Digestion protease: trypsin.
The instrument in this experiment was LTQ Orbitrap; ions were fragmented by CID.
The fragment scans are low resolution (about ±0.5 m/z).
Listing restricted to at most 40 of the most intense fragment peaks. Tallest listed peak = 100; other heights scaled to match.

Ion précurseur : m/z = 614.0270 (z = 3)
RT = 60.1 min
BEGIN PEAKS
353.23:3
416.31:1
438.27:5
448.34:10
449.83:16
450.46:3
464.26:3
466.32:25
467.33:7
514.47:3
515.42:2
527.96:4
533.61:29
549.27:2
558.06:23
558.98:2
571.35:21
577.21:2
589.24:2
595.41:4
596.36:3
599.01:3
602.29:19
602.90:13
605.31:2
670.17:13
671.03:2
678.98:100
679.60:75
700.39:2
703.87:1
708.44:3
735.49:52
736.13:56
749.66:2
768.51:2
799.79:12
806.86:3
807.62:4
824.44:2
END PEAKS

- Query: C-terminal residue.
  Arginine (R)

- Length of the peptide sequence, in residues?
  It has 15 residues.

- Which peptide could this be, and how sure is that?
  EIKIEISELNRVIQR
Match probability: 0.99
Competing matches: none found

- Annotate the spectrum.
  * 353.23 = b3-H2O
* 449.83 = y7^2
* 466.32 = b4-H2O
* 514.47 = y8^2
* 533.61 = y13^3
* 558.06 = y9^2
* 571.35 = y14^3
* 595.41 = b5-H2O
* 670.17 = y11-H2O^2
* 678.98 = y11^2
* 708.44 = b6-H2O
* 735.49 = y12^2
* 768.51 = y6-NH3
* 799.79 = y13^2

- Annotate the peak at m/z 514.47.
  That peak, m/z 514.47, is y8^2: the last 8 residues (ELNRVIQR), charge 2+.

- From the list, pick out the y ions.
  y7, y8, y9, y11, y12, y13 and y14.

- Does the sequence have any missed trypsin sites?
  Missed cleavage count: 2; located after K3 and R11.